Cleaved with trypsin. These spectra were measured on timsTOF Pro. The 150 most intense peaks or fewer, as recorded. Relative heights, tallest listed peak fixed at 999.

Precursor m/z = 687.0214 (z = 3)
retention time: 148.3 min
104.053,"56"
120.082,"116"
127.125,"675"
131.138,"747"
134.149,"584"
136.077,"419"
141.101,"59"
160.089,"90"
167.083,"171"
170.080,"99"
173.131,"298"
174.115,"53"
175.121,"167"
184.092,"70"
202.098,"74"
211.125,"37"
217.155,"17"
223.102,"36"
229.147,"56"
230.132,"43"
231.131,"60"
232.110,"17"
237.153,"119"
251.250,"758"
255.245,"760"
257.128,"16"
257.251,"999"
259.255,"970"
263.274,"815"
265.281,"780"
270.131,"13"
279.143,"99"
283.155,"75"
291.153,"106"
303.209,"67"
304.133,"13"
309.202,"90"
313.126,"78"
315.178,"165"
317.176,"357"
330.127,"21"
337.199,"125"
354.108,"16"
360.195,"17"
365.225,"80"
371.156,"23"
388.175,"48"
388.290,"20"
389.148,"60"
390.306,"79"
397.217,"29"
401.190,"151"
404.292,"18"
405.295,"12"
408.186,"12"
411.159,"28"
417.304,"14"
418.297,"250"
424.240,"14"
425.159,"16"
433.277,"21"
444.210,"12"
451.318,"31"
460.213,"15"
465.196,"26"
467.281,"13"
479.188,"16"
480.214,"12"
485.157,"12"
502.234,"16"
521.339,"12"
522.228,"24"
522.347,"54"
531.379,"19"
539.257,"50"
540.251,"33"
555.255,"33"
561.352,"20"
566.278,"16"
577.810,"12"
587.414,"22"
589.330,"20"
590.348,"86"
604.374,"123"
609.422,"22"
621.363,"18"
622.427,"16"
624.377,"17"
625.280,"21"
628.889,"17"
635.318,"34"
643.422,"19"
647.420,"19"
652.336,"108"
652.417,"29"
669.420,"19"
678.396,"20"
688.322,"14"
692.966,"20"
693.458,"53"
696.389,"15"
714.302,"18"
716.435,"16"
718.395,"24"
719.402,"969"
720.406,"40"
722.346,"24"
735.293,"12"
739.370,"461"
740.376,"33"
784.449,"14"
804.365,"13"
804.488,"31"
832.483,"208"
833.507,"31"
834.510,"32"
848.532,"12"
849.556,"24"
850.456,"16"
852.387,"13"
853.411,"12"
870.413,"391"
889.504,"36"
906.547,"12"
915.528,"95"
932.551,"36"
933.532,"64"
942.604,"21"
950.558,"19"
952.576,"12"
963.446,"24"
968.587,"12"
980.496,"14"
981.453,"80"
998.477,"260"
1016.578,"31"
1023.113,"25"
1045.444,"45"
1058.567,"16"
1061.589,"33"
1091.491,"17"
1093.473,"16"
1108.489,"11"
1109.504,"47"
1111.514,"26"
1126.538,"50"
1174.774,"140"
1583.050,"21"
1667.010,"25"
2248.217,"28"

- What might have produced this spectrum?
  [TMTpro]-IWDLTQQMSLNSYR
Estimated probability: 99%

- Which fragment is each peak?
  104.053 = Imm-M, 127.125 = tag reporter, 131.138 = tag reporter, 134.149 = tag reporter, 136.077 = Imm-Y, 175.121 = y_1, 270.131 = y_4^2+, 390.306 = a_1, 408.186 = y_3-17, 418.297 = b_1, 522.228 = y_4-17, 539.257 = y_4, 555.255 = y_9-17^2+, 604.374 = b_2, 635.318 = y_5-17, 652.336 = y_5, 719.402 = b_3, 720.406 = b_3 13C, 722.346 = y_6-17, 739.370 = y_6, 740.376 = y_6 13C, 804.488 = a_4, 832.483 = b_4, 852.387 = y_7-18, 870.413 = y_7, 915.528 = b_5-18, 933.532 = b_5, 981.453 = y_8-17, 998.477 = y_8, 1061.589 = b_6, 1109.504 = y_9-17, 1126.538 = y_9

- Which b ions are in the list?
  b1, b2, b3, b4, b5 and b6.

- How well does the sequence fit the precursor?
  m/z calculated: 687.0249. Resulting error: -5.1 ppm.